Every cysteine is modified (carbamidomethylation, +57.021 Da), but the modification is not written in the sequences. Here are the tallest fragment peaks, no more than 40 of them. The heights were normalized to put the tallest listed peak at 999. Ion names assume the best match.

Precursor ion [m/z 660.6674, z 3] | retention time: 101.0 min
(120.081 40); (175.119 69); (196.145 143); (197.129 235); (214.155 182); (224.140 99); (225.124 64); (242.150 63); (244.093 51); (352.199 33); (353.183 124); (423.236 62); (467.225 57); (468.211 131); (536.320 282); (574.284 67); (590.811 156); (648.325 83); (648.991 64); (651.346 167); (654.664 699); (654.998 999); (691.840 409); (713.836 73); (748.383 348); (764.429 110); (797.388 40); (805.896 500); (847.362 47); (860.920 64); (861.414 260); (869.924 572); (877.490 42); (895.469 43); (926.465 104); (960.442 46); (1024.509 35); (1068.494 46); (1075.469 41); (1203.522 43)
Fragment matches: {"y1 +R": 175.119, "y3 +FT": 423.236, "y4 +L": 536.320, "y5 +D": 651.346, "y6 +L": 764.429, "y7 +M": 895.469, "y8 +E": 1024.509, "y9²⁺ +R": 590.811, "y10²⁺ +D": 648.325, "y11²⁺ +S": 691.840, "y12²⁺ +L": 748.383, "y13²⁺ +D": 805.896, "y14²⁺ +Q": 869.924, "y15²⁺ +L": 926.465, "b2 +QL": 242.150, "y13-NH3²⁺": 797.388, "y14-H2O²⁺": 860.920, "y14-NH3²⁺": 861.414, "b2-H2O": 224.140, "b2-NH3": 225.124, "b3-H2O": 352.199, "b3-NH3": 353.183, "b4-H2O": 467.225, "b4-NH3": 468.211, "b9-NH3": 1068.494, "b12-H2O²⁺": 713.836, "a2": 214.155, "p-H2O³⁺": 654.664, "int. QD": 244.093, "Imm-F": 120.081, "p-H2O³⁺ 13C": 654.998}
Potential peptides: {"QLQDLSDREMLDLFTR": 0.99}
Mods: none; Precursor mass error: +1.1 ppm; Explained intensity: 89%; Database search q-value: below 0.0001; From protein: Thioesterase TesA (tesA, P9WQD5); Organism: Mycobacterium tuberculosis

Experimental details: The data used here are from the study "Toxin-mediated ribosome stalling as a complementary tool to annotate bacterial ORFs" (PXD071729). This sample is of Mycobacterium tuberculosis H37Rv origin. Digest: trypsin. Spectrometer: Orbitrap Eclipse.